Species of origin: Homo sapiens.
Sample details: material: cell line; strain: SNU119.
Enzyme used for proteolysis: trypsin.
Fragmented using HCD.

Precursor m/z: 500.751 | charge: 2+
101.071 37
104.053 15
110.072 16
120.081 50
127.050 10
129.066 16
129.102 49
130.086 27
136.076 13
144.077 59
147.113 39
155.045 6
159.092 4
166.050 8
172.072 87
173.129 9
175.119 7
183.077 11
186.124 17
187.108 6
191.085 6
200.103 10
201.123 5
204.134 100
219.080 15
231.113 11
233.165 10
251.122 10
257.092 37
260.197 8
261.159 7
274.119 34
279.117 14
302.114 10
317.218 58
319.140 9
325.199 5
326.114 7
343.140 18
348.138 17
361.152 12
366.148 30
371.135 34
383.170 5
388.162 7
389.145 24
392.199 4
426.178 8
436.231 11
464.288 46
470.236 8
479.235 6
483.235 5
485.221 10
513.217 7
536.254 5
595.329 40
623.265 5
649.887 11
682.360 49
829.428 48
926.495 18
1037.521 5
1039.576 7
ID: [Carbamyl]-QFSMFLGK 99%
PTMs: carbamylation on the N-terminus
Chemical formula: C46H69N11O12S
Matched intensity: 71%
Backbone bonds with an ion: 7 of 7
Organism: Homo sapiens
Stretches of unproven order: none
Marked peaks:
y1: 147.113
y2: 204.134
y3: 317.218
y4: 464.288
y5: 595.329
y6: 682.360
y7: 829.428
b1: 172.072
b2: 319.140
y1-H2O: 129.102
y1-NH3: 130.086
y2-H2O: 186.124
y2-NH3: 187.108
b2-NH3: 302.114
b3-H2O: 388.162
b3-NH3: 389.145
a1: 144.077
int(SM-CO): 191.085
int(SM): 219.080
int(FL-CO): 233.165
int(MF-CO): 251.122
int(FL): 261.159
int(MF): 279.117
int(FSM-H2O): 348.138
int(FSM): 366.148
int(MFL): 392.199
int(SMFL): 479.235
int(FSMF): 513.217
immonium Q: 101.071
immonium M: 104.053
immonium F: 120.081